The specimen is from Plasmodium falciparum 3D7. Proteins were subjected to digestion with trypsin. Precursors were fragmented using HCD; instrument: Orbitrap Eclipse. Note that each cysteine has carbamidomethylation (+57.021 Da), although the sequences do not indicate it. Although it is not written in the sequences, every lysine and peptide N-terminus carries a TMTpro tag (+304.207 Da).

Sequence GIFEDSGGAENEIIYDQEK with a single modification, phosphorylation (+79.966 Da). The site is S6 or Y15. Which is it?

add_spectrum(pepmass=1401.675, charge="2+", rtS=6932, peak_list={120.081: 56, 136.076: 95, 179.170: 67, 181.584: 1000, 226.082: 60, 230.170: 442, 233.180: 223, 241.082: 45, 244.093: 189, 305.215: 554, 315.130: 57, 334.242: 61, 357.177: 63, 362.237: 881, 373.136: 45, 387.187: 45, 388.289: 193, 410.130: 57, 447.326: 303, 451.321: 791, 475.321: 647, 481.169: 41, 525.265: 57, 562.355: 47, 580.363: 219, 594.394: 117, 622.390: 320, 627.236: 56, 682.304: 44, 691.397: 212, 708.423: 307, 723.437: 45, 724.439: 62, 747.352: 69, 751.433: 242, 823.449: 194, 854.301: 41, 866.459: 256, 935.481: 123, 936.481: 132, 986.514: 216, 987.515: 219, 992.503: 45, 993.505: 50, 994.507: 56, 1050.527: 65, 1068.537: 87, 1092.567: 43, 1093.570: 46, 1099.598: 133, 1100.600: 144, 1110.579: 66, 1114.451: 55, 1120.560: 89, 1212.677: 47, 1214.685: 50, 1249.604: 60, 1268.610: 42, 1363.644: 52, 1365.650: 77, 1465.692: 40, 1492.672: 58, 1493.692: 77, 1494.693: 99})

Result: site S6, GIFEDS(+79.97)GGAENEIIYDQEK. The assignment to S6 agrees with y5 at 986.514, y6 at 1099.598 and y7 at 1212.677, while the assignment to Y15 does not.

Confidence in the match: 99%
Peak annotations: 120.081: immonium F, 136.076: immonium Y, 226.082: internal-EN-18, 244.093: internal-EN, 305.215: intact tag, 315.130: internal-AEN, 334.242: a1, 357.177: internal-NEI, 362.237: b1, 373.136: internal-ENE, 447.326: a2, 451.321: y1, 475.321: b2, 562.355: y2-18, 580.363: y2, 594.394: a3, 622.390: b3, 691.397: y3-17, 708.423: y3, 723.437: a4, 751.433: b4, 823.449: y4, 866.459: b5, 935.481: b6-98, 936.481: b6-98 iso1, 986.514: y5, 987.515: y5 iso1, 992.503: b7-98, 993.505: b7-98 iso1, 994.507: b7-98 iso2, 1099.598: y6, 1100.600: y6 iso1, 1120.560: b9-98, 1212.677: y7, 1249.604: b10-98, 1363.644: b11-98